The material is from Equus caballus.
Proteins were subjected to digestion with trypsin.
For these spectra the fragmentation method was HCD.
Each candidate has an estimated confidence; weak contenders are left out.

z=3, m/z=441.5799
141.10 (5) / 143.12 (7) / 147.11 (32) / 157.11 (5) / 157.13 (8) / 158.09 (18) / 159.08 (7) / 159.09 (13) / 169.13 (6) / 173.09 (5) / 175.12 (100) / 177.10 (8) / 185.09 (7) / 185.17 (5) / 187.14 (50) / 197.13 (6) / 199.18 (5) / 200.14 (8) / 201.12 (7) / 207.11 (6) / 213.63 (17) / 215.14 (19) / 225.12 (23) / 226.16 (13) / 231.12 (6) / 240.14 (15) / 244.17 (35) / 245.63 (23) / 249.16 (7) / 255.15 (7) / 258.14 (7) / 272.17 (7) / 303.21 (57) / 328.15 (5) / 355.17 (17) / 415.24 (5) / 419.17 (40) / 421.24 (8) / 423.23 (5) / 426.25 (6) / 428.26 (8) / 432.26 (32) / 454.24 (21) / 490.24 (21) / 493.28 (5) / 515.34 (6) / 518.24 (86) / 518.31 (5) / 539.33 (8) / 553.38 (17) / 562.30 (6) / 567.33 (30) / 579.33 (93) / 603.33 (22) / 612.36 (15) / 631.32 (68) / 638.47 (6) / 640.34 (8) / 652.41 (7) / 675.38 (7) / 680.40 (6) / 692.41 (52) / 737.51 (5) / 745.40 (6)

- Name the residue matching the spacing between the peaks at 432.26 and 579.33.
  gap=147.07; residue=phenylalanine (F); residue mass=147.07

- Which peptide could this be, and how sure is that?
  #1 M[Oxidation]RDVILFEKR [0.99]

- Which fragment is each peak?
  {"175.12": "y_1", "579.33": "y_4", "518.24": "b_4", "631.32": "b_5", "303.21": "y_2", "692.41": "y_5", "419.17": "b_3", "432.26": "y_3", "567.33": "b_5-CH4SO", "603.33": "a_5", "454.24": "b_4-CH4SO", "490.24": "a_4", "158.09": "y_1-NH3", "355.17": "b_3-CH4SO", "240.14": "int. EK-H2O", "258.14": "int. EK", "675.38": "y_5-NH3", "562.30": "y_4-NH3", "680.40": "b_6-CH4SO", "157.11": "y_1-H2O"}